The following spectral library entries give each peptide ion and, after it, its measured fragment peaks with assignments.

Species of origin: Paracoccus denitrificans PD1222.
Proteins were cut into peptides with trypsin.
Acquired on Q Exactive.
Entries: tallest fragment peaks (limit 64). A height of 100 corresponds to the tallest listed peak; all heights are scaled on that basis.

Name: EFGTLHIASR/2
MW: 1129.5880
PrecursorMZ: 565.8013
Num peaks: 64
84.05 13 imm E-H2O
86.10 41 imm L/I
102.06 18 a1
110.07 45 imm H
112.09 6 imm R-NH3
117.10 6
120.08 38 imm F
129.10 20
130.09 7
131.08 23 int. GT-CO
136.08 9
141.07 7 int. GT-H2O
143.12 7
147.11 10
158.09 10 y1-NH3
159.08 8 int. GT
175.12 33 y1
183.08 7
187.14 7 int. TL-CO
212.10 6
215.14 7 int. TL
223.16 11 int. LH-CO
228.13 33
231.11 42
249.12 91 a2
251.15 13 int. LH
259.11 29 b2-H2O
262.15 24 y2
277.12 10 b2
288.13 10
292.17 51 y5^2
306.15 6 a3
311.17 7
316.13 8 b3-H2O
333.19 67 y3
348.71 15 y6^2
358.21 6
399.17 23
399.24 8 y7^2
409.22 7 int. GTLH
417.18 25 b4-H2O
418.74 6 y8-H2O^2
427.75 25 y8^2
446.27 75 y4
484.26 7
501.28 17 y9^2
522.30 6
547.79 9
548.29 11
556.80 57 parent-H2O^2
583.33 100 y5
585.37 10
639.33 6
667.32 14 b6-H2O
685.33 7 b6
696.42 38 y6
702.32 6
727.41 7
773.45 18
789.39 24
797.46 13 y7
854.49 69 y8
902.47 6
929.54 6
Reliability: confident, 99%

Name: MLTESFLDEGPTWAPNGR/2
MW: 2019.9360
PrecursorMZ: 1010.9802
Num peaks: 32
188.11 6
215.14 9 int. LT
217.14 34 a2
231.10 6 int. TE
243.13 8
245.13 27 b2
318.13 7 int. TES
328.17 10 b3-H2O
346.18 10 b3
358.21 12
408.19 7
426.21 9 y4-NH3
443.24 100 y4
457.21 7 b4-H2O
461.22 6
471.30 11
514.27 64 y5
521.28 10
544.25 11 b5-H2O
606.37 10
634.36 21
700.35 23 y6
794.39 7
898.46 29 y8
899.45 8
955.48 65 y9
1084.52 31 y10
1199.55 52 y11
1312.63 34 y12
1459.70 22 y13
1546.73 25 y14
1677.74 7
Reliability: confident, 99%

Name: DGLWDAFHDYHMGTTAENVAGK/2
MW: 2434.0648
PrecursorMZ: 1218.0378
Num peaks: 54
204.13 24 y2
227.45 8
253.09 9 int. HD
258.15 12 a3
275.17 100 y3
286.14 29 b3
374.24 49 y4
472.21 8 b4
488.28 64 y5
587.24 13 b5
617.33 35 y6
619.27 7
658.28 23 b6
688.36 24 y7
789.41 15 y8
805.35 13 b7
815.87 14 y15^2
816.36 10
890.44 10
924.92 35 y17^2
942.42 38 b8
947.49 48 y10
974.40 11 b17^2
974.91 28
982.44 8 y18^2
1017.92 10
1022.42 9 b18-H2O^2
1022.92 27 b18-NH3^2
1023.44 13
1031.42 64 b18^2
1057.43 60 b9
1066.97 23 y19-NH3^2
1075.97 23
1078.52 53 y11
1080.96 38 b19^2
1108.47 9
1116.47 24 b20^2
1160.52 36 y21^2
1200.53 10
1209.04 39 parent-H2O^2
1210.02 46
1215.58 36 y12
1357.57 52 b11
1378.66 47 y13
1379.64 35
1461.59 9
1488.60 14 b12
1489.63 10
1493.66 44 y14
1630.75 49 y15
1778.80 11
1947.80 34 b17
2062.86 10
2233.98 10
Reliability: confident, 99%

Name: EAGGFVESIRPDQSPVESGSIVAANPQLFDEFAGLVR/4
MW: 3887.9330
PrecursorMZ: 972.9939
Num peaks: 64
274.19 11 y2
297.12 15 b4-H2O
325.11 6
326.17 7 int. PVE
339.20 13 int. PQL
340.16 7 int. NPQ
343.12 9
416.19 21
434.20 7 a5
444.19 32 b5-H2O
444.29 26 y4
456.21 8
462.20 9 b5
486.27 9 int. PQLF
515.33 15 y5
543.26 19 b6-H2O
561.27 10 b6
601.30 7 int. PQLFD
662.40 15 y6
672.30 7 b7-H2O
687.86 6 y12-NH3^2
688.36 6 y12-NH3^2 isotope
690.31 6 b7
696.37 59 y12^2
699.36 6
700.37 6
726.34 6
735.35 6
736.36 7
791.44 19 y7
799.43 6
872.42 5 b9-H2O
899.94 7 b17^2
906.47 37 y8
909.45 7
975.59 14
1006.47 20 b20-H2O^2
1015.47 10 b20^2
1027.54 6
1028.52 16 b10-H2O
1046.53 18 b10
1053.54 72 y9
1063.02 8 b21-H2O^2
1072.02 6 b21^2
1109.56 8
1122.54 6
1166.62 48 y10
1213.61 10
1238.60 5
1294.68 13 y11
1340.65 6
1341.66 10
1390.68 6
1391.73 100 y12
1455.70 10 b14-H2O
1460.75 6
1469.73 8
1470.72 16
1473.70 14 b14
1505.78 22 y13
1516.74 8
1529.82 7
1576.81 13 y14
1647.85 9 y15
Reliability: confident, 99%

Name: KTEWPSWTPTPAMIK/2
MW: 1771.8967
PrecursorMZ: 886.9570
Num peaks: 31
129.10 33 y1-H2O
130.09 7 y1-NH3
147.11 23 y1
155.08 7
159.09 21 imm W
169.10 7 int. PA
175.12 5
226.12 5
231.10 5 int. TE
260.20 18 y2
270.16 9
300.14 5 int. PAM
359.19 7 b3
417.18 11 int. TEW
472.22 8 int. PSWT
517.28 8 a4
527.26 8 b4-H2O
545.27 28 b4
559.33 31 y5
757.43 39 y7
858.48 19 y8
869.43 6
878.44 7 parent-NH3^2
1016.49 7 b8
1044.58 6
1131.59 9 y10
1214.59 10 b10
1228.64 100 y11
1229.63 36
1415.71 7
1513.71 9 b13
Reliability: confident, 99%